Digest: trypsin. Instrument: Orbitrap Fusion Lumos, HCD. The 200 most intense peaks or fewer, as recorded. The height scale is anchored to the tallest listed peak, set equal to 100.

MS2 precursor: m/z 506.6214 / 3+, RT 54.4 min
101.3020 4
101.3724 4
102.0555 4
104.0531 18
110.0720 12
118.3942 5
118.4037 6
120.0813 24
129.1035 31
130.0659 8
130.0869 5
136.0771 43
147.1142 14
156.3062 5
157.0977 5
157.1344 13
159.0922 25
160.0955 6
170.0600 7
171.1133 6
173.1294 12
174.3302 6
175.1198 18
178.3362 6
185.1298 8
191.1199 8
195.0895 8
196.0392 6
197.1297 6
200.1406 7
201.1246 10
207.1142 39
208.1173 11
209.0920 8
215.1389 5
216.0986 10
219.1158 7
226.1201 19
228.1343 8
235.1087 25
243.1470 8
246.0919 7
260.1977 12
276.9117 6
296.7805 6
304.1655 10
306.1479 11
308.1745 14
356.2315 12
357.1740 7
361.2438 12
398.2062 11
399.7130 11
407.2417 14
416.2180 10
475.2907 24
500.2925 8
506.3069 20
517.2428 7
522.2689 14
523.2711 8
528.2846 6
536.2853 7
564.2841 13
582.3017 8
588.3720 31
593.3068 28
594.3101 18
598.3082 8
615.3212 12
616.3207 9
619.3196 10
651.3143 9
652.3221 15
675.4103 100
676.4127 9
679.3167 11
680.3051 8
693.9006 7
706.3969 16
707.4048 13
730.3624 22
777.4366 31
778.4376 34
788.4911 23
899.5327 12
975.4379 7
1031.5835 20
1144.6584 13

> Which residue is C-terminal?
Lysine (K)

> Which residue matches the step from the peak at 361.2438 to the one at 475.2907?
Delta = 114.0469; match: asparagine (N) (residue mass 114.0429).

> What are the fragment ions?
mz,ion
147.1142,y_1 +K
260.1977,y_2 +L
361.2438,y_3 +T
475.2907,y_4 +N
588.3720,y_5 +I
675.4103,y_6 +S
788.4911,y_7 +L
1031.5835,y_9 +DQ
1144.6584,y_10 +L
693.9006,y_12²⁺ +NK
246.0919,b_2 +MN
730.3624,b_6
129.1035,y_1-H2O
130.0869,y_1-NH3
899.5327,y_8-NH3
357.1740,b_6-NH3²⁺
356.2315,NKL internal
416.2180,SINT internal
104.0531,immonium M
676.4127,y_6 13C

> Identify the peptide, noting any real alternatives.
MNKLDQLSINTLK
Assignment confidence: 99%

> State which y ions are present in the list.
y1, y2, y3, y4, y5, y6, y7, y9, y10 and y12.

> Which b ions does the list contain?
b2 and b6.

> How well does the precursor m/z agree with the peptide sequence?
The calculated m/z comes out at 506.6167, for an error of +9.2 ppm.

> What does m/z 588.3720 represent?
Ion: y_5. m/z: 588.3720. Corresponds to the last 5 residues (INTLK), charge 1+.